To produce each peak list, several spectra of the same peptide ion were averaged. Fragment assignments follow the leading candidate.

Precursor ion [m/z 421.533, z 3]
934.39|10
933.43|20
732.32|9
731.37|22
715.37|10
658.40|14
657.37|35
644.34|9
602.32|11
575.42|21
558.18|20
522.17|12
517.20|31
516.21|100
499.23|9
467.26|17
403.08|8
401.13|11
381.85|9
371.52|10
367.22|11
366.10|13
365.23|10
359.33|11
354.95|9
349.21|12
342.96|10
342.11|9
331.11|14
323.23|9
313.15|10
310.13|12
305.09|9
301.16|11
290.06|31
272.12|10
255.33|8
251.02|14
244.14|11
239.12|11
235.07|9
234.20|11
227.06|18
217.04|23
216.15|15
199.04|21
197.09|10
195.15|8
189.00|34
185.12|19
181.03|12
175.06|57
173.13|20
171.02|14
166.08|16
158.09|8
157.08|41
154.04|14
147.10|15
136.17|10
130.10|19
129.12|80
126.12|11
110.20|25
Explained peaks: 175.06 is y1 | 290.06 is y2 | 516.21 is y4 | 644.34 is y5 | 731.37 is y6 | 933.43 is y8 | 467.26 is y8^2 | 575.42 is y10^2 | 310.13 is b6^2 | 157.08 is y1-18 | 272.12 is y2-18 | 401.13 is y3-18 | 499.23 is y4-17 | 173.13 is a2 | 517.20 is y4 iso1 | 732.32 is y6 iso1 | 934.39 is y8 iso1
Top hit: LSESDSKPEDR [99%]
Formula: C50H83N15O23 | Intensity explained: 38% | Residues the ladder does not order: S2-E3, S4-D5, P8-E9

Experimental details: This one is from Zea mays. Fragmentation = HCD. Fragment m/z values are accurate only to about 0.5.